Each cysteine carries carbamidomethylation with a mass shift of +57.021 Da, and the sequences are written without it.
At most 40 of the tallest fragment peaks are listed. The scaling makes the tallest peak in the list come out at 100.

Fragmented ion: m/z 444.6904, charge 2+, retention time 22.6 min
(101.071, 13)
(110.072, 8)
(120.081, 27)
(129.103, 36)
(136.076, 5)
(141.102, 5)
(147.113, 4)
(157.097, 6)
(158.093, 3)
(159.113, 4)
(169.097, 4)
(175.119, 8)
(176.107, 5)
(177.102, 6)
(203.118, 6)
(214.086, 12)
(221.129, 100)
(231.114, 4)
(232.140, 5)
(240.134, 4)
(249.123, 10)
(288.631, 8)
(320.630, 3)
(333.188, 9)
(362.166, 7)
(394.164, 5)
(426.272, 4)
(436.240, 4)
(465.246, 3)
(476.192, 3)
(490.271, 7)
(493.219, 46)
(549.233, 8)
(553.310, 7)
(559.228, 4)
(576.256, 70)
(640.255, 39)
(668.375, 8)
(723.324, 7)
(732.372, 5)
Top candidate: TFM[+15.9949]CTGR (prob. 99%)
Precursor mass error: +3.7 ppm
Explained intensity: 68%
Bonds covered: 6 of 6
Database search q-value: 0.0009
Source protein: Delta(24)-sterol reductase (DHCR24, Q15392)
Position in protein: 88-94
Precursor neutral mass: 887.366 Da
Order not shown by the fragments: none
Annotated peaks: 175.119 y1 | 232.140 y2 | 333.188 y3 | 493.219 y4 | 640.255 y5 | 320.630 y5++ | 394.164 y6++ | 249.123 b2 | 158.093 y1-NH3 | 476.192 y4-NH3 | 576.256 y5-CH4SO | 288.631 y5-CH4SO++ | 723.324 y6-CH4SO | 362.166 y6-CH4SO++ | 231.114 b2-H2O | 221.129 a2 | 120.081 F immonium

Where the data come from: In terms of species, the sample is from Homo sapiens. Recorded for this sample: strain: VCaP; material: prostate cancer cell line. Proteins were subjected to digestion with trypsin. Mass spectrometer Q Exactive Plus, fragmentation HCD.